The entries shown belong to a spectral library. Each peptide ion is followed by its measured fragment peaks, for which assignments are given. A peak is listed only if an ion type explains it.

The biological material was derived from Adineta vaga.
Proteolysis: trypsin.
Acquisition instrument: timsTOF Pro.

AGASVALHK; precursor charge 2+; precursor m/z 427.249
269.127   7 b4-H2O
284.173   35 y2
322.185   8 ALH internal
358.208   5 a5
368.193   6 b5-H2O
386.204   7 b5
391.727   9 y8(2+)
397.254   17 y3
421.258   7 VALH internal
468.294   56 y4
567.366   58 y5
636.385   17 y6-H2O
637.361   6 y6-NH3
654.392   100 y6
725.428   45 y7
764.440   9 y8-H2O
782.452   51 y8
Estimated confidence: 99%